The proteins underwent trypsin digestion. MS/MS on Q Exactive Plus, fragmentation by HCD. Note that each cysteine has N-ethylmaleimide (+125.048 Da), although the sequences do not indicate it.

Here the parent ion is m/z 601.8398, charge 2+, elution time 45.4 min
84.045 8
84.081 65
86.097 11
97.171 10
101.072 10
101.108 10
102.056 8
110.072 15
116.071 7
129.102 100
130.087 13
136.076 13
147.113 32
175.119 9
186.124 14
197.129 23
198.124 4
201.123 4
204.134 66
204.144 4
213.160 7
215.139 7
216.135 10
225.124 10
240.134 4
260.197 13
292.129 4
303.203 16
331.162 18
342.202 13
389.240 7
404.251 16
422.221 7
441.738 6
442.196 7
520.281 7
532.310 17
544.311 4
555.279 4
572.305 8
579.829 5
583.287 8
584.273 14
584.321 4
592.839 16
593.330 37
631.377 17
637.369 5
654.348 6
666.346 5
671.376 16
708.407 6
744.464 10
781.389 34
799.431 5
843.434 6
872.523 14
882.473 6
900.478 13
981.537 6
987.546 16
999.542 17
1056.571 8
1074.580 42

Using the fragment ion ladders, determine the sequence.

The precursor's neutral mass is 1201.665 Da, given m/z 601.8398 and charge 2+.

We read the y series from the C-terminus, starting from water plus a proton (19.018):
y1 147.113: +128.095 = K
y2 204.134: +57.021 = G
y3 303.203: +99.069 = V
y4 404.251: +101.048 = T
y5 532.310: +128.059 = Q
y6 631.377: +99.067 = V
y7 744.464: +113.087 = L/I
y8 872.523: +128.059 = Q
y9 987.546: +115.023 = D
y10 1074.580: +87.034 = S
Delta mass, final y ion to intact peptide (MH+): 128.09 = K

b-ion ladder, read starting at the N-terminus, from a single proton (1.007):
b2 216.135: +215.128 = a gap that may be K + S (this step gives no order)
b3 331.162: +115.027 = D
b5 572.305: +241.143 = a gap that may be L/I + Q (this step gives no order)
b6 671.376: +99.071 = V
b7 799.431: +128.055 = Q
b8 900.478: +101.047 = T
b9 999.542: +99.064 = V
b10 1056.571: +57.029 = G
What remains between the final b ion and the whole peptide (MH+, less water)? 128.09 = K

This spectrum was matched to KSDQLVQTVGK, which has a computed mass of 1201.667 Da. Telling L from I takes more than these masses.

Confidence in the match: 99%
Assignments: 84.045 = imm Q-NH3, 84.081 = imm K-NH3, 86.097 = imm L/I, 101.072 = imm Q, 101.108 = a1, 129.102 = y1-H2O, 130.087 = y1-NH3, 147.113 = y1, 186.124 = y2-H2O, 198.124 = b2-H2O, 201.123 = internal TV, 204.134 = y2, 213.160 = internal LV, 216.135 = b2, 303.203 = y3, 331.162 = b3, 404.251 = y4, 441.738 = b8-H2O++, 442.196 = b4-NH3, 532.310 = y5, 544.311 = a5, 555.279 = b5-NH3, 572.305 = b5, 592.839 = parent-H2O++, 593.330 = parent-NH3++, 631.377 = y6, 654.348 = b6-NH3, 671.376 = b6, 744.464 = y7, 799.431 = b7, 872.523 = y8, 882.473 = b8-H2O, 900.478 = b8, 981.537 = b9-H2O, 987.546 = y9, 999.542 = b9, 1056.571 = b10, 1074.580 = y10